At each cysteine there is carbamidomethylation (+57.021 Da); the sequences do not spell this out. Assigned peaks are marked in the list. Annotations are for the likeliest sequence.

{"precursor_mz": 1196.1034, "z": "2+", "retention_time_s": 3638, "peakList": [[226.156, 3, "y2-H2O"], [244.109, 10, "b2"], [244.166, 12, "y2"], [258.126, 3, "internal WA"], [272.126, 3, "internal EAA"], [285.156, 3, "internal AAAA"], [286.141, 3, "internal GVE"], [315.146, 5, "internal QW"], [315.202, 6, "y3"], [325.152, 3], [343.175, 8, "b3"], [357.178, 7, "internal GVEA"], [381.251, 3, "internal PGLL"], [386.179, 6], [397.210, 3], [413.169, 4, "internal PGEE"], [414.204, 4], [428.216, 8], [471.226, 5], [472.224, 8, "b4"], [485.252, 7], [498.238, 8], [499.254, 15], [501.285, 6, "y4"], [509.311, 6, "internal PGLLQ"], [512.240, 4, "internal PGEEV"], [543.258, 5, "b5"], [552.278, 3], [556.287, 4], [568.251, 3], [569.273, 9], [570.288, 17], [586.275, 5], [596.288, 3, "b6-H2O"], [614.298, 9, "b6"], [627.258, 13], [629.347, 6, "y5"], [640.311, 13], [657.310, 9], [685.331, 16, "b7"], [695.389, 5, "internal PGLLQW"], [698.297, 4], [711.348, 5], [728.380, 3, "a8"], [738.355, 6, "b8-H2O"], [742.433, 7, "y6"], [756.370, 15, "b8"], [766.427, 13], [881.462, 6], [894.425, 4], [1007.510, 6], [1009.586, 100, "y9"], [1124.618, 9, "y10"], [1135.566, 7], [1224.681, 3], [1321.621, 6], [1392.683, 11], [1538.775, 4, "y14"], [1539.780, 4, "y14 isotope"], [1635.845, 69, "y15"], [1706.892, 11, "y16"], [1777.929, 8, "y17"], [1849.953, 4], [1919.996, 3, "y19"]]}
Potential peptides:
  WGVEAAAAPGEEVDPGLLQWAPK (99%)
Chemical formula: C110H163N27O33; Monoisotopic mass: 2390.1907 Da; Precursor error: +0.7 ppm; Intensity explained: 65%; Cleavages seen: 15 of 22; Protein's organism: Gibberella zeae; Measured neutral mass: 2390.192 Da; Order not fixed by the main ion series: W1-G2, G10-V13, P15-L17, P22-K23

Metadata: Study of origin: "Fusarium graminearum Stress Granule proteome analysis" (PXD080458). Species sampled: Fusarium graminearum. Sample details: extract: stress granule-enriched fraction. Proteins were cut into peptides with trypsin. Data were collected on Q Exactive.